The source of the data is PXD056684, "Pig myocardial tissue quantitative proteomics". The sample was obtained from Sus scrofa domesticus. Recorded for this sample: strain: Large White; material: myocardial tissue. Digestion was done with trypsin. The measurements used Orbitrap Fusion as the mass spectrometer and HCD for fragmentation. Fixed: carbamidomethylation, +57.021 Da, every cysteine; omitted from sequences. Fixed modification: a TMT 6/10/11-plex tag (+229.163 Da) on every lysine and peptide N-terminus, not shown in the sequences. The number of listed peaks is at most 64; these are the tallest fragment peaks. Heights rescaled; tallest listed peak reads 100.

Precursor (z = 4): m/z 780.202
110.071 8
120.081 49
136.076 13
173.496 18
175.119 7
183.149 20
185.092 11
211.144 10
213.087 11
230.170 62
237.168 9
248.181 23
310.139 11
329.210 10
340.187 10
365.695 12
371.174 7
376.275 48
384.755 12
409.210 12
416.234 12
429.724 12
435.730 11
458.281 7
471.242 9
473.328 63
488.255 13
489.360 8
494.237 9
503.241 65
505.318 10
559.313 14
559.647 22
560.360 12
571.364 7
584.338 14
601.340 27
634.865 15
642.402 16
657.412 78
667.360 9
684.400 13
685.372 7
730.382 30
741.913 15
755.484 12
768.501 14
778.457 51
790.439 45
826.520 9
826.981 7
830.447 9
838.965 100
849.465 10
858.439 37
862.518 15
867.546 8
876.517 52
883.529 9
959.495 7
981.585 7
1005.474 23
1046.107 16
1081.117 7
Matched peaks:
376.28 y1
473.33 y2
237.17 y2 2+
560.36 y3
657.41 y4
329.21 y4 2+
867.55 y6
458.28 b2
571.36 b3
642.40 b4
755.48 b5
826.52 b6
778.46 b11 2+
826.98 b12 2+
876.52 b13 2+
981.59 b15 2+
1046.11 b16 2+
340.19 internal PLE
371.17 internal CPL
230.17 whole tag
Best match: VELALAGDEAKPVPLECPLPSPK
Reliability: 0.99
Other candidates: none in contention
PTMs: only the fixed ones
Monoisotopic mass: 3116.7764 Da
Backbone bonds with an ion: 15 of 22
Measured neutral mass: 3116.779 Da
Residues whose order the peaks leave open: V1-E2, G7-K11, P14-L15, P18-L19